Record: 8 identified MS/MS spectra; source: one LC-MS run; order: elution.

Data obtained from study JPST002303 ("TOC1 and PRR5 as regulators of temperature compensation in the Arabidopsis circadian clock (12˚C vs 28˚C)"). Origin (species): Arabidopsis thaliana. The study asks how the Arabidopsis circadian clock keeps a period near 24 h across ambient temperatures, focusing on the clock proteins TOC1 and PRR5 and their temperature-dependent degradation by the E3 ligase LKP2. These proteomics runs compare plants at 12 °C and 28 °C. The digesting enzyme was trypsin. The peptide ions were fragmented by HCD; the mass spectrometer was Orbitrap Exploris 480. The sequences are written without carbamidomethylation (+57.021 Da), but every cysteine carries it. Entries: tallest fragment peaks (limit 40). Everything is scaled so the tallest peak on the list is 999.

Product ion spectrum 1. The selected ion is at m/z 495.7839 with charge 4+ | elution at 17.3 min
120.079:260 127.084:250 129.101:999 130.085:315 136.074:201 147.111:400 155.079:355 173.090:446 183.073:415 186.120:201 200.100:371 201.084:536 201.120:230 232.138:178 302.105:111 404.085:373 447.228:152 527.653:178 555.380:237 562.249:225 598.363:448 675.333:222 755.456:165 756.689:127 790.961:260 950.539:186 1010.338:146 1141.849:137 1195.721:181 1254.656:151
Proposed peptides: {"AQAEAEGKPAESKKPIVVK": 0.90}
PTMs: none
Precursor mass error: +0.7 ppm
Backbone bonds with an ion: 5 of 18
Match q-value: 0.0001
Peak annotations: 129.101 y1-H2O; 130.085 y1-NH3; 147.111 y1; 183.073 b2-NH3; 200.100 b2; 555.380 y5; 598.363 y11²⁺; 790.961 y15²⁺; 1195.721 y11

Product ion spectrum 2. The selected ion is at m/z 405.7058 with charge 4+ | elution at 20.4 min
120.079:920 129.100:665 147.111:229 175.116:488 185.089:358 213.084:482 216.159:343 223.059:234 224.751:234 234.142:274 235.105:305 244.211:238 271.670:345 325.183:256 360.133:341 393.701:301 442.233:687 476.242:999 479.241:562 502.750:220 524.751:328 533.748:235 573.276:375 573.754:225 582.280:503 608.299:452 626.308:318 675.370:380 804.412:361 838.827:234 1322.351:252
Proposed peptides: {"LGTANPDFEDEKKR": 0.90}
PTMs: none
Precursor mass error: -0.6 ppm
Backbone bonds with an ion: 6 of 13
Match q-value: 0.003
Peak annotations: 120.079 Imm-F; 175.116 y1; 185.089 int. PD-CO; 213.084 int. PD; 216.159 y3²⁺; 271.670 y4-H2O²⁺; 325.183 b4-H2O; 393.701 y6-H2O²⁺; 476.242 y7²⁺; 524.751 y8-H2O²⁺; 573.276 y9-H2O²⁺; 582.280 y9²⁺; 675.370 y5; 804.412 y6

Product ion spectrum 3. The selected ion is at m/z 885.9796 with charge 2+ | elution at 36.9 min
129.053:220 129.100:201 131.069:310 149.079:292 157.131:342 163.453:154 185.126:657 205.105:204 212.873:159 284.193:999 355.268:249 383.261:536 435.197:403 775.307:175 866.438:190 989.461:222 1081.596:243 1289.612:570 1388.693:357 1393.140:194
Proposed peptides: {"AIVVVGDKQGNVGVGCAK": 0.90}
PTMs: only the fixed ones
Precursor mass error: -0.7 ppm
Backbone bonds with an ion: 6 of 17
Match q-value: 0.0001
Peak annotations: 129.100 y1-H2O; 157.131 a2; 185.126 b2; 284.193 b3; 355.268 a4; 383.261 b4; 435.197 y4; 1081.596 b11; 1289.612 y13

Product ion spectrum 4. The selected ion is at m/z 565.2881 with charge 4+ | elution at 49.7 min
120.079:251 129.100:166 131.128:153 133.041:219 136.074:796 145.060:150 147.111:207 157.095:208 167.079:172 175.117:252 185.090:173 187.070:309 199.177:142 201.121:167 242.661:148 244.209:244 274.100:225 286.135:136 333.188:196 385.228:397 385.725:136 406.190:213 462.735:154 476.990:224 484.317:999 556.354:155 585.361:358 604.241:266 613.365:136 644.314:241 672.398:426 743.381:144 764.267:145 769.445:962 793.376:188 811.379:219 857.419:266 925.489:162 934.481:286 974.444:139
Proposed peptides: {"DKEHSTIIYESGEPSTPLVR": 0.90}
PTMs: none
Precursor mass error: +0.3 ppm
Backbone bonds with an ion: 7 of 19
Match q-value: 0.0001
Peak annotations: 136.074 Imm-Y; 145.060 int. SG; 157.095 int. PS-CO; 167.079 int. PS-H2O; 175.117 y1; 185.090 int. PS; 187.070 int. GE; 242.661 y4²⁺; 274.100 int. ESG; 286.135 int. PST; 385.228 y7²⁺; 406.190 b7²⁺; 462.735 b8²⁺; 484.317 y4; 585.361 y5; 672.398 y6; 769.445 y7; 793.376 b7-H2O; 811.379 b7; 934.481 y17-H2O²⁺

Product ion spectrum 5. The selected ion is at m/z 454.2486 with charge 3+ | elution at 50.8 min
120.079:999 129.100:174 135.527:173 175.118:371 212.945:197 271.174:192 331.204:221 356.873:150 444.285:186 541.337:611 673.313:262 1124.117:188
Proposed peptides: {"NRDTVSFPLVGR": 0.90}
PTMs: none
Precursor mass error: -1.4 ppm
Backbone bonds with an ion: 5 of 11
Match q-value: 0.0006
Peak annotations: 120.079 Imm-F; 175.118 y1; 271.174 y5²⁺; 331.204 y3; 444.285 y4; 541.337 y5; 673.313 b6

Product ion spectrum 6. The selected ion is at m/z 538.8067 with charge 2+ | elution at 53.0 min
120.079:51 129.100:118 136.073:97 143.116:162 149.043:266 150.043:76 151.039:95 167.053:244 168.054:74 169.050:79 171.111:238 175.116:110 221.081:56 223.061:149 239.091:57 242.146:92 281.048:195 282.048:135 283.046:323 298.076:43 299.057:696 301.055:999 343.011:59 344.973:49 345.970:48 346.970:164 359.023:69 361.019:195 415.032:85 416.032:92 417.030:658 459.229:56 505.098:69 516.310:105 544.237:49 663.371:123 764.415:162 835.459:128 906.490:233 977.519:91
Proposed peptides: {"VAAATFIIDR": 0.99}
PTMs: none
Precursor mass error: -3.5 ppm
Backbone bonds with an ion: 7 of 9
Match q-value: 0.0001
Peak annotations: 120.079 Imm-F; 143.116 a2; 171.111 b2; 175.116 y1; 242.146 b3; 516.310 y4; 663.371 y5; 764.415 y6; 835.459 y7; 906.490 y8; 977.519 y9

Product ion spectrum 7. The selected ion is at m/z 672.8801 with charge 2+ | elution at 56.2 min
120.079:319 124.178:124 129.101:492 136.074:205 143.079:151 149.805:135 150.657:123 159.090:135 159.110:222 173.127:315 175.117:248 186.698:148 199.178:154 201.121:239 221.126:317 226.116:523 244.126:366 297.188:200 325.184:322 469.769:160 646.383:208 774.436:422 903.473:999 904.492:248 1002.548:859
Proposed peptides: {"AATVVEQTIGSIR": 0.99}
PTMs: none
Precursor mass error: +3.5 ppm
Backbone bonds with an ion: 7 of 12
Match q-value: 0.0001
Peak annotations: 143.079 b2; 173.127 int. TV-CO; 175.117 y1; 201.121 int. TV; 226.116 b3-H2O; 244.126 b3; 325.184 b4-H2O; 646.383 y6; 774.436 y7; 903.473 y8; 1002.548 y9

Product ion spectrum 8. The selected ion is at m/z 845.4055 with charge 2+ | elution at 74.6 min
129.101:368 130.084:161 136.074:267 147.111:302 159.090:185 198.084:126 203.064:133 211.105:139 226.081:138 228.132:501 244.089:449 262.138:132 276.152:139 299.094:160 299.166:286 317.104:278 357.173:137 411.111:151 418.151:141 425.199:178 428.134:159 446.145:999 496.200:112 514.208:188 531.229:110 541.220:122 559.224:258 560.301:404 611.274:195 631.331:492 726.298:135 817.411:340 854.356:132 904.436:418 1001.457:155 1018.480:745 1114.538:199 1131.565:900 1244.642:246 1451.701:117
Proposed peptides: {"DSNEILNSWAGNLEK": 0.99}
PTMs: none
Precursor mass error: -2.4 ppm
Backbone bonds with an ion: 11 of 14
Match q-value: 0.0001
Peak annotations: 129.101 y1-H2O; 130.084 y1-NH3; 147.111 y1; 159.090 Imm-W; 203.064 b2; 226.081 int. NE-H2O; 228.132 int. LN; 244.089 int. NE; 276.152 y2; 299.094 b3-H2O; 317.104 b3; 357.173 int. NEI; 418.151 a4; 428.134 b4-H2O; 446.145 b4; 541.220 b5-H2O; 559.224 b5; 560.301 y5; 631.331 y6; 817.411 y7; 904.436 y8; 1001.457 y9-NH3; 1018.480 y9; 1114.538 y10-NH3; 1131.565 y10; 1244.642 y11